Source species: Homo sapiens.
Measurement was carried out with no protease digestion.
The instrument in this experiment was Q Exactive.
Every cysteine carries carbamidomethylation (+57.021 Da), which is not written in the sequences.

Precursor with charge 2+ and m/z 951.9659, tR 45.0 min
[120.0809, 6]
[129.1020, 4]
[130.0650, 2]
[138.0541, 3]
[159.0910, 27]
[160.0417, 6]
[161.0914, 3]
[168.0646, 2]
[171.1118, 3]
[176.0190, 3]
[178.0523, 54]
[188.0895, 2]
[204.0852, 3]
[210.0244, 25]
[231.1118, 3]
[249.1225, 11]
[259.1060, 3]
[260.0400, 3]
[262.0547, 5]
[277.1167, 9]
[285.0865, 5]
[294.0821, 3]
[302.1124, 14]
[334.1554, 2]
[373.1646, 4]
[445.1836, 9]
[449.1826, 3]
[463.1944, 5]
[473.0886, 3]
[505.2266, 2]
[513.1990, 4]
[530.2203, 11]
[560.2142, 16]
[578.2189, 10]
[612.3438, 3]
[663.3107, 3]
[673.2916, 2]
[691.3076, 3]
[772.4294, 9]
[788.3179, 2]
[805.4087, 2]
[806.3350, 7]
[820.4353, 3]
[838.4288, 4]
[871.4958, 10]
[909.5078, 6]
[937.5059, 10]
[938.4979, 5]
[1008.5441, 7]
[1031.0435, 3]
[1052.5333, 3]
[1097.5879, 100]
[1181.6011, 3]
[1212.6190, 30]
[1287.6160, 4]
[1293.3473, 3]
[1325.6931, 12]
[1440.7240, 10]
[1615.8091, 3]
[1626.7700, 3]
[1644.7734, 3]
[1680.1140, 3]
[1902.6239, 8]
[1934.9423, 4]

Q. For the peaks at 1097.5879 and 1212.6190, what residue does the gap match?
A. Delta = 115.0311; match: aspartate (D) (residue mass 115.0269).

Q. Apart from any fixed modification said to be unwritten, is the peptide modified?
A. The answer is no.

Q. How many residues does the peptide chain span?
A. Number of residues: 17.

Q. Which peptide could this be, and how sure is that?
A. {"EFWDLDPEVRPTSAVAA": 0.99}

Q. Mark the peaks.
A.
161.0914 → y2
772.4294 → y8
871.4958 → y9
1097.5879 → y11
1212.6190 → y12
1325.6931 → y13
1440.7240 → y14
277.1167 → b2
463.1944 → b3
578.2189 → b4
691.3076 → b5
806.3350 → b6
259.1060 → b2-H2O
445.1836 → b3-H2O
560.2142 → b4-H2O
673.2916 → b5-H2O
788.3179 → b6-H2O
249.1225 → a2
663.3107 → a5
171.1118 → int(AV)
302.1124 → int(WD)
334.1554 → int(FW)
449.1826 → int(FWD)
530.2203 → int(WDLD)
120.0809 → F immonium
159.0910 → W immonium

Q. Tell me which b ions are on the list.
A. b2, b3, b4, b5 and b6.